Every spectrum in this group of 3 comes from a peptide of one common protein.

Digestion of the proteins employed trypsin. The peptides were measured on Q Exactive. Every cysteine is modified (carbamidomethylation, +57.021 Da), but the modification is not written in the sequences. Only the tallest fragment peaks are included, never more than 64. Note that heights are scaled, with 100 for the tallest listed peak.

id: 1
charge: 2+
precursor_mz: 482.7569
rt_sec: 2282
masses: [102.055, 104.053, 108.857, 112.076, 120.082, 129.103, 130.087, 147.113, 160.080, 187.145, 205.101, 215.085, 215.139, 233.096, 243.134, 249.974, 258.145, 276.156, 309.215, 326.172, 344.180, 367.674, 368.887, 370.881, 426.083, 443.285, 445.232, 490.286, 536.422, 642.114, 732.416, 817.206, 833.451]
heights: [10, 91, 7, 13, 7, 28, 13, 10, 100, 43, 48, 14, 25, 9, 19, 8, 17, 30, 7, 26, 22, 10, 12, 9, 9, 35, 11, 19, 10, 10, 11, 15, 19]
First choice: MTIETLEK [0.99]
Peaks accounted for:
imm. E 102.06
imm. M 104.05
y1-H2O+ 129.10
y1-NH3+ 130.09
y1+ 147.11
a2+ 205.10
b2-H2O+ 215.09
b2+ 233.10
y2-H2O+ 258.15
y2+ 276.16
internal TIE-H2O 326.17
internal TIE 344.18
internal TIET 445.23
y4+ 490.29
y6+ 732.42
y7+ 833.45

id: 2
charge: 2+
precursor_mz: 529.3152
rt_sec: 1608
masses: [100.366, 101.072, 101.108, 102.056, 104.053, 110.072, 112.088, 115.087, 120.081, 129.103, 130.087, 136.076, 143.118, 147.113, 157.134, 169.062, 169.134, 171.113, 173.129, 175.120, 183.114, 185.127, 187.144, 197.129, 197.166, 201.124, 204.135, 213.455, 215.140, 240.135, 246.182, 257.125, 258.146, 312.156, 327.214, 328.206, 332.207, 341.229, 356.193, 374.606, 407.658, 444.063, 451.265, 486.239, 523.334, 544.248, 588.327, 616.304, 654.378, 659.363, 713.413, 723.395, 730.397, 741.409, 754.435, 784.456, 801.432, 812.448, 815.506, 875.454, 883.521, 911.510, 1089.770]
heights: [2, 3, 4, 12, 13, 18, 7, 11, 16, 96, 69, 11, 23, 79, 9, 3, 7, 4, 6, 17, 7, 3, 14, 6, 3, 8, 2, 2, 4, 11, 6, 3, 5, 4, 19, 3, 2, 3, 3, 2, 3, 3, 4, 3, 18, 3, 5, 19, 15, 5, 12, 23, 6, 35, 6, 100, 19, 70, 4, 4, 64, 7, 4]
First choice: GIRPVMSAVK [0.99]
Peaks accounted for:
imm. K 101.11
imm. M 104.05
imm. R-NH3 112.09
y1-H2O+ 129.10
y1-NH3+ 130.09
a2+ 143.12
y1+ 147.11
internal PV-CO 169.13
b2+ 171.11
internal PV 197.13
internal SAV-H2O 240.14
y2+ 246.18
internal SAV 258.15
b3+ 327.21
internal PVMSA 486.24
b5+ 523.33
b6+ 654.38
a7+ 713.41
b7-H2O+ 723.40
b7+ 741.41
a8+ 784.46
b8+ 812.45
a9+ 883.52
b9+ 911.51

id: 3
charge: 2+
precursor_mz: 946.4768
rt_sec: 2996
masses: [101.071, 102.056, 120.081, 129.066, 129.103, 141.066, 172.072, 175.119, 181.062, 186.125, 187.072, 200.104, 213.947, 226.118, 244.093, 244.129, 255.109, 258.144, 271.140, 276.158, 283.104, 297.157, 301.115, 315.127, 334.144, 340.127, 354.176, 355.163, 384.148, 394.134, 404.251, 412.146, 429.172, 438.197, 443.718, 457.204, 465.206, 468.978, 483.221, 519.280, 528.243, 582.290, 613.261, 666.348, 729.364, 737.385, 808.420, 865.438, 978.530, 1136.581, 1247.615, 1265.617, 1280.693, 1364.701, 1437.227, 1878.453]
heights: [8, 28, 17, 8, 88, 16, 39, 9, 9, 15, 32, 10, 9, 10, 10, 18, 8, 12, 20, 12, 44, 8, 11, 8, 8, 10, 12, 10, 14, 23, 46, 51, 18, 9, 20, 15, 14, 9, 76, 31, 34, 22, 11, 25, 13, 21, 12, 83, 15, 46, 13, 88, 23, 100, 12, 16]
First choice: AGEGNVVEGTLGAAFDKEK [0.99]
Peaks accounted for:
a2+ 101.07
imm. E 102.06
imm. F 120.08
b2+ 129.07
y1-H2O+ 129.10
internal GN 172.07
internal GE 187.07
internal GAA 200.10
internal GEG 244.09
internal DK 244.13
y2-H2O+ 258.14
internal GNV 271.14
y2+ 276.16
internal EGN-H2O 283.10
internal EGN 301.12
b4+ 315.13
y3+ 404.25
b5-NH3+ 412.15
b5+ 429.17
y4+ 519.28
b6+ 528.24
y5+ 666.35
y6+ 737.39
y7+ 808.42
y8+ 865.44
y9+ 978.53
y11+ 1136.58
y12-H2O+ 1247.62
y12+ 1265.62
y13+ 1364.70

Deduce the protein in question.
Microcystin LR degradation protein MlrC (HMPREF9195_01394, A0AA87NPS9, Treponema medium).

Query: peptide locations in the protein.
MTIETLEK (174-181), GIRPVMSAVK (182-191), AGEGNVVEGTLGAAFDKEK (355-373).

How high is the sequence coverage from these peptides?
The peptides include 37 of the 490 residues of the protein (8%).